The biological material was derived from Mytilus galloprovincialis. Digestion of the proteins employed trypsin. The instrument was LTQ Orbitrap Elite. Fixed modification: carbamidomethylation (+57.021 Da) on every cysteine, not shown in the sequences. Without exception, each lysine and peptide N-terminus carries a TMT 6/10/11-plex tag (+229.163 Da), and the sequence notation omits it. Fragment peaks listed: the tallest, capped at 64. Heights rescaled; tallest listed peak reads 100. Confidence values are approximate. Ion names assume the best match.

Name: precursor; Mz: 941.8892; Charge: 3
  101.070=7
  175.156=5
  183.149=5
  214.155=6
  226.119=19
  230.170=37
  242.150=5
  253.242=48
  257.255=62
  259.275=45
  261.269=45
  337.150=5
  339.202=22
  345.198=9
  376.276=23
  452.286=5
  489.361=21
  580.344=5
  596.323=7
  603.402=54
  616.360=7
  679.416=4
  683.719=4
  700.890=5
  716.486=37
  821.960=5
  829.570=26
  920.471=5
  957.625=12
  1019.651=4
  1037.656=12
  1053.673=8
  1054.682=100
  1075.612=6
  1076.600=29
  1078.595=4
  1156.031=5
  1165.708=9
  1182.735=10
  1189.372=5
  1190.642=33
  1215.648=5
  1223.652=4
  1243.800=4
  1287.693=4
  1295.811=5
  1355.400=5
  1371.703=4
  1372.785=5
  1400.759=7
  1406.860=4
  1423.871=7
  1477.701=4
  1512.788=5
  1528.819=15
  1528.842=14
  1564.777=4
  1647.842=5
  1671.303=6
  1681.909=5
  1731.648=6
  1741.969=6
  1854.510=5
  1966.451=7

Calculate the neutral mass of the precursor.
2822.646 Da [(m/z − 1.00728) × 3].

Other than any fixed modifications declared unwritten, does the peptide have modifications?
No modification to report.

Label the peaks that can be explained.
* 376.276 = y1+ +K
* 489.361 = y2+ +L
* 603.402 = y3+ +N
* 716.486 = y4+ +I
* 829.570 = y5+ +L
* 957.625 = y6+ +Q
* 1054.682 = y7+ +P
* 1182.735 = y8+ +Q
* 1295.811 = y9+ +L
* 1423.871 = y10+ +Q
* 345.198 = b1+ +D
* 1076.600 = b6+
* 1190.642 = b7+ +N
* 1287.693 = b8+ +P
* 1400.759 = b9+ +I
* 700.890 = b9++
* 1528.842 = b10+ +Q
* 1037.656 = y7-NH3+
* 1165.708 = y8-NH3+
* 1406.860 = y10-NH3+
* 1372.785 = a9+
* 214.155 = internal IQ-CO
* 226.119 = internal QP
* 242.150 = internal IQ
* 339.202 = internal PIQ
* 452.286 = internal PIQL
* 580.344 = internal PIQLQ
* 679.416 = internal PQLINL
* 101.070 = Q immonium
* 230.170 = tag ion

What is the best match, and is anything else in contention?
DGTKTDNPIQLQPQLINLK
ID confidence: 99%
Close rivals: none close